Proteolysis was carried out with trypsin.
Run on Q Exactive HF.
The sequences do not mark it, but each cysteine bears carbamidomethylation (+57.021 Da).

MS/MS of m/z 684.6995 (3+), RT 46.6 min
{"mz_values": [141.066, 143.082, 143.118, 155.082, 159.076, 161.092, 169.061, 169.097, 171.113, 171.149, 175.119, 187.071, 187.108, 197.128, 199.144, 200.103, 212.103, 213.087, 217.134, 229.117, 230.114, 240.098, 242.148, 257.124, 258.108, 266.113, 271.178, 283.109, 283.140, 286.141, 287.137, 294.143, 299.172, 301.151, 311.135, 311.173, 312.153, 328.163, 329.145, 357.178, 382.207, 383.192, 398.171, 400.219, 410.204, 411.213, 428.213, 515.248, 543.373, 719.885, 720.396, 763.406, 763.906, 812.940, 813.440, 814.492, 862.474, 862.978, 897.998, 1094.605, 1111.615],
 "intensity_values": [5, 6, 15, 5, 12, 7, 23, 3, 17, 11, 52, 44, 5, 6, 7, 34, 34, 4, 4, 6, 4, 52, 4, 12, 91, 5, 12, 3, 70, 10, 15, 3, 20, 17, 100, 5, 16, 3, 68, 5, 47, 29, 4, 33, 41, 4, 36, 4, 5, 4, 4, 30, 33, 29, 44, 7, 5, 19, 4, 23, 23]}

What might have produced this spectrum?
EGAAVVSAQQPAEAAEVLRR, confident, 99%

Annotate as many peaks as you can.
175.119 = y(1) +R; 543.373 = y(4) +VLR; 814.492 = y(7) +AAE; 1111.615 = y(10) +PAE; 719.885 = y(13)^2 +AQQ; 763.406 = y(14)^2 +S; 812.940 = y(15)^2 +V; 862.474 = y(16)^2 +V; 897.998 = y(17)^2 +A; 187.071 = b(2) +EG; 258.108 = b(3) +A; 329.145 = b(4) +A; 428.213 = b(5) +V; 169.061 = b(2)-H2O; 240.098 = b(3)-H2O; 311.135 = b(4)-H2O; 410.204 = b(5)-H2O; 159.076 = a(2); 230.114 = a(3); 301.151 = a(4); 400.219 = a(5); 143.082 = int(AA); 143.118 = int(AV-CO); 169.097 = int(PA); 171.113 = int(AV); 171.149 = int(VV-CO); 187.108 = int(VS); 199.144 = int(VV); 200.103 = int(AQ); 229.117 = int(EV); 242.148 = int(AAV); 257.124 = int(QQ); 287.137 = int(SAQ); 299.172 = int(GAAV); 328.163 = int(AQQ); 763.906 = y(14)^2 M+1; 813.440 = y(15)^2 M+1

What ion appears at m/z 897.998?
The ion at m/z 897.998 is y(17)^2, corresponding to the last 17 residues (AVVSAQQPAEAAEVLRR), charge 2+.

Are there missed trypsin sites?
1, after R19.